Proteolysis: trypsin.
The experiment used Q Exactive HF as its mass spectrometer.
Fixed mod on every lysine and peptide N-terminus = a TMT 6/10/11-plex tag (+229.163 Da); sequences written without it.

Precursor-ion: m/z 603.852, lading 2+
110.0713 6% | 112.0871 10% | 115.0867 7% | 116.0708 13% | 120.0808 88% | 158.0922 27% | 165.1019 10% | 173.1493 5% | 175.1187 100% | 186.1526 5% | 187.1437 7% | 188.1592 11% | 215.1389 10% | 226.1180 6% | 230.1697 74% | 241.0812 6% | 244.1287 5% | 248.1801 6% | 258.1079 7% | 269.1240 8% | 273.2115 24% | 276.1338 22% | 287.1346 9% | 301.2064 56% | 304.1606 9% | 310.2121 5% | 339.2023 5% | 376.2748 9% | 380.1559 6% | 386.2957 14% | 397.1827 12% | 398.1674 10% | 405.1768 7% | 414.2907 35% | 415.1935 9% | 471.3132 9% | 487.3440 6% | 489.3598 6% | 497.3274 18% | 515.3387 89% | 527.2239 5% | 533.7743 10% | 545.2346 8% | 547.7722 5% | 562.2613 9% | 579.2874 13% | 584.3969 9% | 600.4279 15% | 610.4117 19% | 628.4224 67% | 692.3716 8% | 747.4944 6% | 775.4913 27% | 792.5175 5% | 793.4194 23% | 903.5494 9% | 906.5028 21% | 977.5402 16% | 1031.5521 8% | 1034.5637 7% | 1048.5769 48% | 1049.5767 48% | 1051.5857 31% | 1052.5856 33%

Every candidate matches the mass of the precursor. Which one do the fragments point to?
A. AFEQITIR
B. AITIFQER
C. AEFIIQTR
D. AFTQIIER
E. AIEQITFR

AITIFQER, choice B. Count the b and y ions that match: 3 for A, 12 for B, 3 for C, 5 for D and 5 for E.

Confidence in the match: confident, 99%
Fragment matches: 112.0871 (immonium R-NH3), 120.0808 (immonium F), 158.0922 (y1-NH3), 175.1187 (y1), 187.1437 (int(IT-CO)), 215.1389 (int(IT)), 230.1697 (whole tag), 258.1079 (int(QE)), 273.2115 (a1), 276.1338 (int(FQ)), 287.1346 (y2-NH3), 301.2064 (b1), 304.1606 (y2), 386.2957 (a2), 405.1768 (int(FQE)), 414.2907 (b2), 415.1935 (y3-NH3), 487.3440 (a3), 497.3274 (b3-H2O), 515.3387 (b3), 562.2613 (y4-NH3), 579.2874 (y4), 600.4279 (a4), 610.4117 (b4-H2O), 628.4224 (b4), 692.3716 (y5), 747.4944 (a5), 775.4913 (b5), 793.4194 (y6), 903.5494 (b6), 906.5028 (y7)